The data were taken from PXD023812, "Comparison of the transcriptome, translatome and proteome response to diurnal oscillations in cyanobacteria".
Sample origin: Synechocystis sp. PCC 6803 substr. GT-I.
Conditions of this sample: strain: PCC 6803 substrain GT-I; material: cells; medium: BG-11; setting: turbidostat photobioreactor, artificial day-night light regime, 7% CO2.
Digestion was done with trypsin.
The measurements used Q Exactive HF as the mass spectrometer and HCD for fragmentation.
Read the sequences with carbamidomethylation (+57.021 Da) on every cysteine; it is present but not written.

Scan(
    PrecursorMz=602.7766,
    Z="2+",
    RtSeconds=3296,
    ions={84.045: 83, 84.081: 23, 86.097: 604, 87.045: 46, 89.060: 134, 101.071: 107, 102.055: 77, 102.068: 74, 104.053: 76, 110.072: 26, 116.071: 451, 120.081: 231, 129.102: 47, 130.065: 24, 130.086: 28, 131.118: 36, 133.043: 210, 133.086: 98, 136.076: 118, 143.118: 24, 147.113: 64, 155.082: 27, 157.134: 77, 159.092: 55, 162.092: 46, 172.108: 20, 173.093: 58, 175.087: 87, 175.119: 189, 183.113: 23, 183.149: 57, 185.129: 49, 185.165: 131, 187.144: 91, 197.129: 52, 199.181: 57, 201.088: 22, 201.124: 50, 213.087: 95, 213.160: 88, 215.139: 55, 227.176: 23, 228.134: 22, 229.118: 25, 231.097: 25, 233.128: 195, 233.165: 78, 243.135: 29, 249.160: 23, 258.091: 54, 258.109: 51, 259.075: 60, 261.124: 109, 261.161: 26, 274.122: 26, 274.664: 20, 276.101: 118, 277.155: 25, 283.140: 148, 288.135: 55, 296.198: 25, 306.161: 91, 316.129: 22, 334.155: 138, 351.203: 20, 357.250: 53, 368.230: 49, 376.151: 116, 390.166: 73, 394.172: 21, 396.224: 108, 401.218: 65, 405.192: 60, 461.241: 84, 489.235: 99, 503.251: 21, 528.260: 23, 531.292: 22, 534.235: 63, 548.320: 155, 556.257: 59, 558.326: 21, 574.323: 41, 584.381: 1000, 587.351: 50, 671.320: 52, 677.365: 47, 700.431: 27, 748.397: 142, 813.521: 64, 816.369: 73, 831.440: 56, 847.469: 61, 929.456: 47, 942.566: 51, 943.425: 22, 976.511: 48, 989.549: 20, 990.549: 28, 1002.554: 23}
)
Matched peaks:
84.045  imm E-H2O
86.097  imm L/I
101.071  imm Q
102.055  imm E
116.071  y1
120.081  imm F
133.043  imm C(cam)
159.092  imm W
258.091  y2-H2O
276.101  y2
283.140  internal PGQ
306.161  a2
334.155  b2
396.224  internal PGQL
405.192  b3
534.235  b4
556.257  internal PGQLC
671.320  y6
816.369  b7
929.456  b8
Proposed sequence: FWAEPGQLCP (0.99)
Modified residues: only the fixed ones; Elemental formula: C56H77N13O15S; Precursor error: +0.3 ppm; Matched intensity: 34%; Organism: Synechocystis sp.; Stretches of unproven order: F1-W2, P5-Q7
Likely interfering peptide: VLTAIAMQEVAEPYIR, 3+, precursor 601.99. Ions: y1 175.119, b2 213.160, y4 548.320, y5 677.365, y6 748.397, y7 847.469, y8 976.511